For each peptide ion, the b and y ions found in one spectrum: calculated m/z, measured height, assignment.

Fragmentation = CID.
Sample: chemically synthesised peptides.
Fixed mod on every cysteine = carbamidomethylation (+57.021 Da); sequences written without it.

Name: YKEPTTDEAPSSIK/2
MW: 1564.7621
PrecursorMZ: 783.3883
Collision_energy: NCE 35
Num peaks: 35
260.197 1 y2
292.166 17 b2
347.229 1 y3
366.200 1 y7^2+
418.195 1 b7^2+
421.208 39 b3
434.261 1 y4
474.238 1 y9^2+
518.235 1 b9^2+
518.261 1 b4
524.761 1 y10^2+
531.314 15 y5
573.288 4 y11^2+
602.351 11 y6
610.278 1 b11^2+
619.309 1 b5
637.809 2 y12^2+
653.794 1 b12^2+
701.857 11 y13^2+
710.336 2 b13^2+
720.356 3 b6
731.393 14 y7
835.383 6 b7
846.420 8 y8
947.468 6 y9
964.426 4 b8
1035.463 6 b9
1048.516 4 y10
1132.516 1 b10
1145.568 100 y11
1219.548 1 b11
1274.611 31 y12
1306.580 1 b12
1402.706 1 y13
1419.664 3 b13

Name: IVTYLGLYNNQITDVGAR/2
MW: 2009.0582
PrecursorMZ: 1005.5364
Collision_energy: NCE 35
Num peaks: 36
303.178 32 y3
314.207 2 b3
402.246 27 y4
477.271 9 b4
487.257 4 y9^2+
517.273 33 y5
544.278 4 y10^2+
590.355 23 b5
618.321 61 y6
647.376 14 b6
682.352 2 y12^2+
710.863 7 y13^2+
731.405 34 y7
760.460 32 b7
767.405 10 y14^2+
859.463 24 y8
899.460 24 y16^2+
923.524 35 b8
948.994 2 y17^2+
973.506 67 y9
1037.567 18 b9
1087.549 94 y10
1151.609 9 b10
1250.612 100 y11
1279.668 26 b11
1363.696 19 y12
1392.752 28 b12
1420.718 76 y13
1493.800 15 b13
1533.802 13 y14
1608.827 11 b14
1696.865 1 y15
1707.895 46 b15
1764.917 5 b16
1797.913 1 y16
1835.954 5 b17

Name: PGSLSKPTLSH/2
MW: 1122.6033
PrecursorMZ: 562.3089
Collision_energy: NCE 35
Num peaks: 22
242.114 30 b3
243.109 33 y2
334.192 1 b7^2+
355.198 23 b4
356.193 9 y3
385.214 1 y7^2+
441.258 6 b9^2+
442.230 22 b5
457.241 10 y4
485.272 63 y9^2+
513.783 62 y10^2+
554.293 100 y5
570.325 30 b6
667.377 4 b7
682.388 31 y6
768.425 6 b8
769.420 71 y7
881.509 43 b9
882.504 29 y8
968.541 88 b10
969.536 42 y9
1026.558 10 y10

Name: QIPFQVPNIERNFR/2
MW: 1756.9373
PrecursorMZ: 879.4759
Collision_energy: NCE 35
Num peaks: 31
322.187 2 y2
339.203 1 b3
436.230 7 y3
474.754 1 y7^2+
486.271 5 b4
523.281 6 y8^2+
592.331 22 y4
614.330 3 b5
636.844 5 y10^2+
661.864 4 b11^2+
710.378 2 y11^2+
713.398 8 b6
721.374 4 y5
758.905 100 y12^2+
792.420 6 b13^2+
810.451 3 b7
815.447 18 y13^2+
834.458 12 y6
924.494 1 b8
948.501 1 y7
1037.578 2 b9
1045.554 25 y8
1144.622 6 y9
1166.620 5 b10
1272.681 3 y10
1322.722 4 b11
1419.749 4 y11
1436.765 2 b12
1516.802 8 y12
1583.833 6 b13
1629.886 1 y13

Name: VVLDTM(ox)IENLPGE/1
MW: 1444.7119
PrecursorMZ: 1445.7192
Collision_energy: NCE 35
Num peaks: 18
415.219 1 y4
427.255 1 b4
528.303 1 b5
529.262 1 y5
658.304 1 y6
675.338 1 b6
771.388 1 y7
788.422 3 b7
917.465 3 b8
918.424 1 y8
1019.471 1 y9
1031.508 12 b9
1134.498 1 y10
1144.592 100 b10
1241.645 1 b11
1247.582 1 y11
1298.666 2 b12
1346.651 1 y12

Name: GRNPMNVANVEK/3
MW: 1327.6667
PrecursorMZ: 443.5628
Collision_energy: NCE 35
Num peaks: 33
147.113 5 y1
164.590 1 b3^2+
188.116 1 y3^2+
213.116 6 b4^2+
214.130 5 b2
245.137 2 y4^2+
276.155 4 y2
278.637 27 b5^2+
280.656 3 y5^2+
328.173 22 b3
330.190 14 y6^2+
335.658 35 b6^2+
375.224 5 y3
385.192 77 b7^2+
387.211 40 y7^2+
420.711 20 b8^2+
425.226 26 b4
477.732 3 b9^2+
489.267 25 y4
501.258 3 y9^2+
527.267 10 b10^2+
556.266 27 b5
558.279 7 y10^2+
560.304 100 y5
591.788 14 b11^2+
636.330 1 y11^2+
659.372 43 y6
670.309 7 b6
769.377 1 b7
773.415 89 y7
840.414 1 b8
904.456 1 y8
954.457 1 b9

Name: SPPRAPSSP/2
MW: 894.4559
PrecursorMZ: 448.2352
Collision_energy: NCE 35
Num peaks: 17
185.092 26 b2
203.103 14 y2
255.145 5 b5^2+
282.145 6 b3
290.135 4 y3
347.188 1 b7^2+
356.193 20 y7^2+
387.187 16 y4
390.704 97 b8^2+
404.719 24 y8^2+
458.225 1 y5
509.283 20 b5
606.336 4 b6
614.326 8 y6
693.368 21 b7
711.378 99 y7
780.400 100 b8

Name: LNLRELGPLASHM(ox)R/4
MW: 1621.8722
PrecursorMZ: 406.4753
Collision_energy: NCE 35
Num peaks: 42
175.119 1 y1
206.432 1 y5^3+
228.134 12 b2
230.110 1 y3^2+
244.127 1 y6^3+
249.163 2 b4^2+
273.626 4 y4^2+
276.478 14 y7^3+
295.485 11 y8^3+
309.145 4 y5^2+
313.685 2 b5^2+
322.154 2 y2
341.218 3 b3
365.687 3 y6^2+
370.227 6 b6^2+
376.194 6 y10^3+
398.737 7 b7^2+
414.213 22 y7^2+
428.228 14 y11^3+
434.582 1 b12^3+
442.724 50 y8^2+
447.264 1 b8^2+
459.213 3 y3
465.922 100 y12^3+
497.319 1 b4
499.266 8 y9^2+
503.806 94 b9^2+
503.937 94 y13^3+
539.324 1 b10^2+
546.245 5 y4
563.787 2 y10^2+
617.282 6 y5
626.362 4 b5
651.370 1 b12^2+
698.380 1 y12^2+
724.888 1 b13^2+
730.366 1 y6
739.446 2 b6
796.468 2 b7
827.419 1 y7
884.441 1 y8
893.520 1 b8

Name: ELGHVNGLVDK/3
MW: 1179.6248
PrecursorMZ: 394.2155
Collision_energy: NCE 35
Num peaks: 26
147.113 2 y1
181.108 8 y3^2+
219.111 1 b4^2+
237.650 3 y4^2+
243.134 1 b2
262.140 10 y2
266.160 4 y5^2+
268.645 1 b5^2+
300.155 1 b3
323.182 3 y6^2+
325.666 1 b6^2+
361.208 100 y3
372.716 9 y7^2+
437.214 1 b4
441.246 1 y8^2+
460.253 1 b9^2+
469.756 30 y9^2+
474.292 5 y4
517.767 1 b10^2+
526.298 1 y10^2+
531.314 11 y5
536.283 1 b5
645.357 1 y6
650.326 1 b6
744.425 1 y7
919.500 1 b9